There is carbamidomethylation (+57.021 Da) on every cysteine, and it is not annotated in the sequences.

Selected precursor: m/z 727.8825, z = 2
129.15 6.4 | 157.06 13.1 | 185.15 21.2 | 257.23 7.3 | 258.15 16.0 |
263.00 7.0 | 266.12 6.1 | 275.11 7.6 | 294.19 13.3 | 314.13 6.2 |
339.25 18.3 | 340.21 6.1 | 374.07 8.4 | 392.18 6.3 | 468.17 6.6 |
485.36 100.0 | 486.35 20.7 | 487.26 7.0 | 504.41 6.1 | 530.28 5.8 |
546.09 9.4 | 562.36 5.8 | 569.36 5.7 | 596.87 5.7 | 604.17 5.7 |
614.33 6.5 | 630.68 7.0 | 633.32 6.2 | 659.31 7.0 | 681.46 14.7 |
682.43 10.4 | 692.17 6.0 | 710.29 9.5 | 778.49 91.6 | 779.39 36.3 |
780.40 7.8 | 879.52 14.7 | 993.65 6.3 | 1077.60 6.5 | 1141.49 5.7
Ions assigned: y2 = 275.11; y4 = 485.36; y6 = 681.46; y7 = 778.49; y8 = 879.52; y10 = 1141.49; b2 = 185.15; b3 = 314.13; y1-H2O = 129.15; y2-H2O = 257.23; y2-NH3 = 258.15; y10-H2O^2 = 562.36; b6-H2O = 659.31; a2 = 157.06; y4 M+1 = 486.35; y7 M+1 = 779.39
Leading candidate: IAEDM(ox)TPPVPLQK (99%)
Monoisotopic mass: 1453.7487 Da | Precursor mass error: +1.2 ppm | Intensity explained: 67% | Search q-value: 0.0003 | Organism: Solanum lycopersicum | Neutral mass: 1453.750 Da | Residues the ladder does not order: I1-A2, D4-M5, P8-V9, P10-L11, Q12-K13

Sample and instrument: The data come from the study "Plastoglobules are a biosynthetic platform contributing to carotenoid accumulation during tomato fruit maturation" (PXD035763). Species of origin: Solanum lycopersicum. Proteins were digested with trypsin. The measurements were made on Orbitrap Exploris 480. Fragment masses are of low resolution, good to about 0.5 m/z.